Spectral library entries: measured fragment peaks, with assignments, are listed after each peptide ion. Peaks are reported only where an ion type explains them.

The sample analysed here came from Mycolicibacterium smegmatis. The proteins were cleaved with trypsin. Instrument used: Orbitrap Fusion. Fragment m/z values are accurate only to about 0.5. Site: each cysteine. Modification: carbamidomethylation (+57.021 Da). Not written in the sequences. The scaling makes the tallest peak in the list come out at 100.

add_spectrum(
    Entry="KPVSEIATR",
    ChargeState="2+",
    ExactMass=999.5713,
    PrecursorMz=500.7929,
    m_z=[872.6,676.4,775.5,492.1,175.1,873.6,436.8,460.3,157.1,226.1,347.2,307.2,677.4,329.1],
    ab=[100,69,43,37,36,30,26,16,16,13,12,12,12,12],
    assignment=["y8","y6","y7","p-H2O²⁺","y1","y8 iso1","y8²⁺","y4","y1-H2O","b2","y3","b3-H2O","y6 iso1","y3-H2O"]
)
Est. probability: 99%

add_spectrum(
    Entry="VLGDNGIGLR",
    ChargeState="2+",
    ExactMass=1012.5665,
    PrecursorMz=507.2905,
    m_z=[801.4,185.2,802.4,175.1,213.1,629.4,914.5,345.4,270.1,515.2,498.4,157.1,630.4,744.5],
    ab=[100,68,30,27,26,26,18,17,11,11,10,10,10,8],
    assignment=["y8","a2","y8 iso1","y1","b2","y6","y9","y3","b3","y5","p-H2O²⁺","y1-H2O","y6 iso1","y7"]
)
Est. probability: 99%